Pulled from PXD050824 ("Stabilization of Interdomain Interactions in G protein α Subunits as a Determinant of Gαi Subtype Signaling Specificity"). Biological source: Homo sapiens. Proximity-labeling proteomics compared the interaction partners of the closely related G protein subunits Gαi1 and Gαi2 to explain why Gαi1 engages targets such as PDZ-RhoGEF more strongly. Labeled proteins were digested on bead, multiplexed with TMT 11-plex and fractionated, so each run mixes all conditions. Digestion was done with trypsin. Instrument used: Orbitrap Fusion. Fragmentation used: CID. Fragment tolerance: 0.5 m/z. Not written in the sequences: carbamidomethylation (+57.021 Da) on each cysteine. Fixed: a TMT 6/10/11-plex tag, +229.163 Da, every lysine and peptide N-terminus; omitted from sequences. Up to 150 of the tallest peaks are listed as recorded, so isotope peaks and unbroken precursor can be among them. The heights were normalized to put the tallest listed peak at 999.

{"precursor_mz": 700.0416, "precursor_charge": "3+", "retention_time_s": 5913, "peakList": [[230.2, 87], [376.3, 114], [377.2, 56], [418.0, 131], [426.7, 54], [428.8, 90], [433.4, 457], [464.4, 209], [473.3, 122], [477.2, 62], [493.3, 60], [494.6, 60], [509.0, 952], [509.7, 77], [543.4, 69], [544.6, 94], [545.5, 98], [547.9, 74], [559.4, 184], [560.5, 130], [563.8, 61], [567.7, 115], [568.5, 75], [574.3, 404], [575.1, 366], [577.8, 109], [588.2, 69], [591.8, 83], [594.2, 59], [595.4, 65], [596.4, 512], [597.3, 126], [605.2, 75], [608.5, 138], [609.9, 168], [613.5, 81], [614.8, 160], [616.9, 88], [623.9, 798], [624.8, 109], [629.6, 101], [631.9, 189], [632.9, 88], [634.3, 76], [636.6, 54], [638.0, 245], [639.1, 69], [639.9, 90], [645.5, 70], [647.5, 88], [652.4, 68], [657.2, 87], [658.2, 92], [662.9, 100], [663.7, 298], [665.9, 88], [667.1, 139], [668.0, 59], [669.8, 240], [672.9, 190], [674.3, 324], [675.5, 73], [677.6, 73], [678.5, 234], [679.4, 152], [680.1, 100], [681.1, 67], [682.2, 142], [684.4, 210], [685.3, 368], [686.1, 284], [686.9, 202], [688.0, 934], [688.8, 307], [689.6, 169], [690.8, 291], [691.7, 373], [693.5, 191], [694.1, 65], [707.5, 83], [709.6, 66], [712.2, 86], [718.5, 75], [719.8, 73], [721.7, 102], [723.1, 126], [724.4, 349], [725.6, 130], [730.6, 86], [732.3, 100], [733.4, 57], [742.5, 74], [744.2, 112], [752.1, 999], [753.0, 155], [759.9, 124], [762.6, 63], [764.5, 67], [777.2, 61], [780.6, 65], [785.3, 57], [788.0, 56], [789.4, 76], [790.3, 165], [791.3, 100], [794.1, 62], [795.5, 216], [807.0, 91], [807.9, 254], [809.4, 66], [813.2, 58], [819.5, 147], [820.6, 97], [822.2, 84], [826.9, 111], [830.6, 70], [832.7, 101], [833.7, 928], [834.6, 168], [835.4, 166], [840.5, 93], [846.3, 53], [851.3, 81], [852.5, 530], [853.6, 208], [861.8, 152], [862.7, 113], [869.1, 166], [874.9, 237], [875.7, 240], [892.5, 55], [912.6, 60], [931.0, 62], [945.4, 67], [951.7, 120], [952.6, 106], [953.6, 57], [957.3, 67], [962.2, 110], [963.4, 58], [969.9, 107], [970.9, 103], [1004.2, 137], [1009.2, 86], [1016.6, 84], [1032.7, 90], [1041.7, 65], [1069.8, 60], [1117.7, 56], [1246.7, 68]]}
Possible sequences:
#1 SFATHTAAMVQQYGK: high
PTMs: only the fixed ones | Calculated mass: 2097.1083 Da | Explained intensity: 35% | From protein: Nuclear receptor coactivator 7 (NCOA7, Q8NI08) | Stretches of unproven order: S1-F2, A3-A7
Peaks accounted for: y(1) (376.3) | y(2) (433.4) | b(2) (464.4) | b(7)++ (473.3) | b(8)++ (509.0) | b(9)++ (574.3) | y(3) (596.4) | y(3) 13C (597.3) | b(10)++ (623.9) | b(11)++ (688.0) | y(4)-NH3 (707.5) | y(4) (724.4) | y(4) 13C (725.6) | b(12)++ (752.1) | b(13)++ (833.7) | y(5) (852.5) | y(5) 13C (853.6) | y(6) (951.7) | b(8) (1016.6) | b(10) (1246.7)